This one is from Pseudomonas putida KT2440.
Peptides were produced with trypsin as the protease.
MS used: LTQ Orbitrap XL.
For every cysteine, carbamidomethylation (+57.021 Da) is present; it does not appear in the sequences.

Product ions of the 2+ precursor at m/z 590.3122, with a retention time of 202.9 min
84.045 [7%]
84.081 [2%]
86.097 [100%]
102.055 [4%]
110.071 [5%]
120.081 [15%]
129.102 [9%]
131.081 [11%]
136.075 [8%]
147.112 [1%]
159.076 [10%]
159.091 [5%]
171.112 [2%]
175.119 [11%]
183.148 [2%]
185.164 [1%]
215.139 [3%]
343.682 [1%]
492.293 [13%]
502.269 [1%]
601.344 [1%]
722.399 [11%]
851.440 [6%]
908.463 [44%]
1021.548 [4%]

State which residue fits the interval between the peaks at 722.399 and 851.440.
The distance between the peaks is 129.041, which fits the residue mass of glutamate (E), 129.043.

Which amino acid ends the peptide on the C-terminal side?
R, arginine.

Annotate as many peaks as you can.
175.12 (y1), 492.29 (y4), 722.40 (y6), 851.44 (y7), 908.46 (y8), 1021.55 (y9), 159.08 (b2), 502.27 (y9-H2O 2+), 131.08 (a2), 171.11 (internal IG), 84.05 (imm. E-H2O), 86.10 (imm. L/I), 102.06 (imm. E), 120.08 (imm. F)

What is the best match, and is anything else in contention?
SAIGEMVGFLR
Certainty: 99%

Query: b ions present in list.
b2.

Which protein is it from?
Thymidylate synthase (thyA, Q88CN9), residues 54 to 64.

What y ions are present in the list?
y1, y4, y6, y7, y8 and y9.

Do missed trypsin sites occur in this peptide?
Count: 0.